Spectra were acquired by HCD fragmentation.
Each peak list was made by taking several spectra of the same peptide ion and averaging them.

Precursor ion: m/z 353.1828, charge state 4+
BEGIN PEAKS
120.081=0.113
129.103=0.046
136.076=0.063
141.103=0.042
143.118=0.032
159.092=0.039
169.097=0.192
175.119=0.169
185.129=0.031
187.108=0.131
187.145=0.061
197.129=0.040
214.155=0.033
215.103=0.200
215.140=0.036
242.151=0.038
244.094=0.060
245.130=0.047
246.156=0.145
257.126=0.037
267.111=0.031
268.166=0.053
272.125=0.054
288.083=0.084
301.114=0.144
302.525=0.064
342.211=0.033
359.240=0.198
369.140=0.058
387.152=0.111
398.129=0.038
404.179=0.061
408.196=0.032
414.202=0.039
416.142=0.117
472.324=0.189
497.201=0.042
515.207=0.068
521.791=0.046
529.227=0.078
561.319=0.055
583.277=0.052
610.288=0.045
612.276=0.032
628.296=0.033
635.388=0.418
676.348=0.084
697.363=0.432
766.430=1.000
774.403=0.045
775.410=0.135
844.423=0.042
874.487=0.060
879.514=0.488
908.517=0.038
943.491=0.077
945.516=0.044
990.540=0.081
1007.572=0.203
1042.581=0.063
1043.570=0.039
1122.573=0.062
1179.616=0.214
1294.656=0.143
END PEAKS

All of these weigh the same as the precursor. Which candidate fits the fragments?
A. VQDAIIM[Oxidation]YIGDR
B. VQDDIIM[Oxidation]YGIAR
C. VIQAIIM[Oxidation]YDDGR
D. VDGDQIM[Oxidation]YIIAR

Selected: D, VDGDQIM[Oxidation]YIIAR. Matching the b and y ions to the spectrum gives 2 for A, 3 for B, 1 for C and 10 for D.

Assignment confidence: 0.99
Fragment annotation: 175.119 y1; 246.156 y2; 359.240 y3; 472.324 y4; 635.388 y5; 215.103 b2; 272.125 b3; 387.152 b4; 515.207 b5; 628.296 b6; 342.211 y3-17; 369.140 b4-18; 497.201 b5-18; 610.288 b6-18; 187.108 a2; 288.083 DGD internal; 301.114 GDQ internal; 414.202 GDQI internal; 416.142 DGDQ internal; 136.076 Y immonium